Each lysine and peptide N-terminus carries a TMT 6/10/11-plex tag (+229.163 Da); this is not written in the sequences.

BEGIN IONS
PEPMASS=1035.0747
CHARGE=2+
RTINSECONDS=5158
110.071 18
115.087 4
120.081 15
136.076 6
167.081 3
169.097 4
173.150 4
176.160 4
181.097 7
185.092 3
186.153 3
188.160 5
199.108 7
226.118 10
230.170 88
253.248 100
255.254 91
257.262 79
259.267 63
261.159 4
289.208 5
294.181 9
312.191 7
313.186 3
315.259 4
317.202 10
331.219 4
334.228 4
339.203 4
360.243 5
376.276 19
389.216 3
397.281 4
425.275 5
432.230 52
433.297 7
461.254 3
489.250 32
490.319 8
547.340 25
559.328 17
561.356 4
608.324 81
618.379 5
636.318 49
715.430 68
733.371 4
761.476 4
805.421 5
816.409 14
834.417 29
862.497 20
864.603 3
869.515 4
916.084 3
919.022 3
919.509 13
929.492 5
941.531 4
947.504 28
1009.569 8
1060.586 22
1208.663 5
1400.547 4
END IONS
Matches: {"SDGFPTLLFFPAGNK": "confident"}
Formula: C93[13C]8H151N19[15N]2O25 | Calculated monoisotopic mass: 2068.1399 Da | Share of listed intensity explained: 56% | Cleavages seen: 14 of 14 | From protein: Protein disulfide-isomerase (KIW84_057702, A0A9D4X3V5) | Location: 487-501 | Protein's organism: Pisum sativum | Neutral mass: 2068.135 Da
Assigned peaks: 120.081 -> immonium F, 226.118 -> internal-PAG, 230.170 -> intact tag, 289.208 -> a1, 294.181 -> internal-PTL-H2O, 312.191 -> internal-PTL, 317.202 -> b1, 376.276 -> y1, 425.275 -> internal-PTLL, 432.230 -> b2, 461.254 -> a3, 489.250 -> b3, 490.319 -> y2, 547.340 -> y3, 608.324 -> a4, 618.379 -> y4, 636.318 -> b4, 715.430 -> y5, 733.371 -> b5, 816.409 -> b6-H2O, 834.417 -> b6, 862.497 -> y6, 919.509 -> a7, 929.492 -> b7-H2O, 947.504 -> b7, 1009.569 -> y7, 1060.586 -> b8

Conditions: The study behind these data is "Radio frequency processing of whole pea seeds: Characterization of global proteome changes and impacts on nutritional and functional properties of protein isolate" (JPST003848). The sample was obtained from Lathyrus oleraceus subsp. oleraceus. Sample details: material: seed protein isolate. Peptides were produced with trypsin as the protease. Source instrument: Q Exactive.